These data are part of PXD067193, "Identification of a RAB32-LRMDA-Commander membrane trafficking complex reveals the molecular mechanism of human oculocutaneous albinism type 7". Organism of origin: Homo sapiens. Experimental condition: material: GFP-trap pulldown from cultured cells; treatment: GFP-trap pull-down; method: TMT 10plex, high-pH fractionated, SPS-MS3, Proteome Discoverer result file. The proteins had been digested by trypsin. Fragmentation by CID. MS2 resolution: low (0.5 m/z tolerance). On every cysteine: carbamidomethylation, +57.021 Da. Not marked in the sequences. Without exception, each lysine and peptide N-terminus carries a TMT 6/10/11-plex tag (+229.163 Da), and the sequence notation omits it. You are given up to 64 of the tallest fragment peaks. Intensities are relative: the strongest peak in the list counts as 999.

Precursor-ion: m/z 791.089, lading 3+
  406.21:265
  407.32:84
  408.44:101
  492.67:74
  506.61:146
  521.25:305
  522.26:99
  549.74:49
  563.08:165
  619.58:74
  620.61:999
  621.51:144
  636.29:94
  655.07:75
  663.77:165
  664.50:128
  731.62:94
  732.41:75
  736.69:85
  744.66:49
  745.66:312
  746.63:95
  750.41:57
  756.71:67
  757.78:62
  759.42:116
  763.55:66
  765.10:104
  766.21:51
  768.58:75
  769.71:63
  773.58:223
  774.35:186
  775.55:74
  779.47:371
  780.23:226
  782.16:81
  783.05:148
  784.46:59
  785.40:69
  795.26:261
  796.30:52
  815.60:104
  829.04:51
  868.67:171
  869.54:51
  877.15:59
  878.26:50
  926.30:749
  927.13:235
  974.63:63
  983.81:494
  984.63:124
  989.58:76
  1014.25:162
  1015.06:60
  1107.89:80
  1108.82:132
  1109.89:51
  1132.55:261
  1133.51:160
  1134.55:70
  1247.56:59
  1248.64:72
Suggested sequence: DLKPVLDSYVFN(deam)DGSSR, probability 98%
Modified residues: deamidation on N12
Protein's organism: Homo sapiens
Order taken from the database: L2-K3, P4-V5, G14-R17
Matched peaks:
  406.21:265 = y4
  407.32:84 = y4 13C
  408.44:101 = b3^2
  492.67:74 = n/a
  506.61:146 = b5^2
  521.25:305 = y5
  522.26:99 = y5 13C
  549.74:49 = n/a
  563.08:165 = b6^2
  619.58:74 = n/a
  620.61:999 = b7^2
  621.51:144 = n/a
  636.29:94 = y6
  655.07:75 = n/a
  663.77:165 = b8^2
  664.50:128 = n/a
  731.62:94 = n/a
  732.41:75 = n/a
  736.69:85 = b9-H2O^2
  744.66:49 = n/a
  745.66:312 = b9^2
  746.63:95 = n/a
  750.41:57 = n/a
  756.71:67 = n/a
  757.78:62 = n/a
  759.42:116 = n/a
  763.55:66 = n/a
  765.10:104 = n/a
  766.21:51 = n/a
  768.58:75 = n/a
  769.71:63 = n/a
  773.58:223 = n/a
  774.35:186 = n/a
  775.55:74 = n/a
  779.47:371 = n/a
  780.23:226 = n/a
  782.16:81 = n/a
  783.05:148 = n/a
  784.46:59 = n/a
  785.40:69 = n/a
  795.26:261 = b10^2
  796.30:52 = n/a
  815.60:104 = b3
  829.04:51 = n/a
  868.67:171 = b11^2
  869.54:51 = n/a
  877.15:59 = n/a
  878.26:50 = n/a
  926.30:749 = b12^2
  927.13:235 = n/a
  974.63:63 = b13-H2O^2
  983.81:494 = b13^2
  984.63:124 = n/a
  989.58:76 = n/a
  1014.25:162 = y16^2
  1015.06:60 = n/a
  1107.89:80 = n/a
  1108.82:132 = n/a
  1109.89:51 = n/a
  1132.55:261 = y10
  1133.51:160 = y10 13C
  1134.55:70 = n/a
  1247.56:59 = y11
  1248.64:72 = n/a